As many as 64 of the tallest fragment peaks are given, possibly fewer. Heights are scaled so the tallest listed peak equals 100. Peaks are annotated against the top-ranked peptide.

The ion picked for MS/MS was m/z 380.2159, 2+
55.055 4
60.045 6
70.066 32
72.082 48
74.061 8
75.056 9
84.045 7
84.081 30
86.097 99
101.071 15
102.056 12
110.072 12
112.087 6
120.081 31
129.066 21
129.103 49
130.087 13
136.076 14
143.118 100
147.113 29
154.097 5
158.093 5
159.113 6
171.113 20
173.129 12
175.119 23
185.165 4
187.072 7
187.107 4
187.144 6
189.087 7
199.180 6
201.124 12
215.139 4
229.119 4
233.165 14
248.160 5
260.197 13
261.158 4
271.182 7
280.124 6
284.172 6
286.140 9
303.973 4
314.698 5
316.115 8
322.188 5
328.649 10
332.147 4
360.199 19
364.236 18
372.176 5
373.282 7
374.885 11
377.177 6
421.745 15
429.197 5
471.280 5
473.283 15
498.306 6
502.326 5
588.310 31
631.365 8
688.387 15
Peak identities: 147.113: y1 +K, 260.197: y2 +L, 373.282: y3 +L, 502.326: y4 +E, 631.365: y5 +E, 688.387: y6 +G, 129.066: b2 +AG, 129.103: y1-H2O, 130.087: y1-NH3, 101.071: a2, 316.115: int GEE, 372.176: int EEL, 429.197: int GEEL, 84.045: E-H2O immonium, 84.081: K-NH3 immonium, 86.097: L/I immonium, 102.056: E immonium
Candidate: AGEELLK
Estimated confidence: 0.99
PTMs: none | Theoretical neutral mass: 758.4174 Da | Matched intensity: 36% | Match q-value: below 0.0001 | Source protein: Protein kinase C and casein kinase II substrate protein 3 (Pacsin3, Q99JB8) | Protein positions: 386-392 | Species: Mus musculus | Measured neutral mass: 758.417 Da
Further peaks fit a co-eluting peptide: GIDLANR, 2+, precursor 379.71. Ions: 171.113: b2, 175.119: y1, 286.140: b3, 360.199: y3, 473.283: y4, 588.310: y5

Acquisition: Origin (species): Mus musculus. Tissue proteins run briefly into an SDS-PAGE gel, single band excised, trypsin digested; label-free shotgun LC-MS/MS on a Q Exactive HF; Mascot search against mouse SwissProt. Proteolysis: trypsin. Run on Q Exactive HF, fragmented with HCD.